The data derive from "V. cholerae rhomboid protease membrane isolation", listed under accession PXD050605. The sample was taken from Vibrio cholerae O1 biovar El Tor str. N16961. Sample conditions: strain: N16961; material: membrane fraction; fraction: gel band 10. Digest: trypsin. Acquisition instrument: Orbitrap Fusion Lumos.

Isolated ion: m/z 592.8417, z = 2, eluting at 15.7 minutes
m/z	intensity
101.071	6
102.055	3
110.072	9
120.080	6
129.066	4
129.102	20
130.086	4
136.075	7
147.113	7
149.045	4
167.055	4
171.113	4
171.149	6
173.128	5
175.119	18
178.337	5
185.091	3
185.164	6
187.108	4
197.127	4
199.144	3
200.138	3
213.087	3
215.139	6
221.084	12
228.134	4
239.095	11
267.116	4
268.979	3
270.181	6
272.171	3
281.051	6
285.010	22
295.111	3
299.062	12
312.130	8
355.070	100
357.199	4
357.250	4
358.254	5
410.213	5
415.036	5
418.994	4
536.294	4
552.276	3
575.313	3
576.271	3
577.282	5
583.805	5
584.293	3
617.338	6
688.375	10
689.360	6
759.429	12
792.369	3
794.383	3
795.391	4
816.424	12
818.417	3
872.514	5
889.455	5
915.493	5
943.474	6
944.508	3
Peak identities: 175.119 (y1+ +R) | 617.338 (y6+) | 688.375 (y7+ +A) | 816.424 (y8+ +Q) | 915.493 (y9+ +V) | 536.294 (y11++ +GV) | 171.113 (b2+ +IG) | 270.181 (b3+ +V) | 101.071 (imm Q)
Interpretation: IGVVQAGTANVR
Certainty: strong
PTMs: none
Mass error: +1.3 ppm
Backbone bonds with an ion: 7 of 11
Species: Vibrio cholerae
Order taken from the database: G7-V11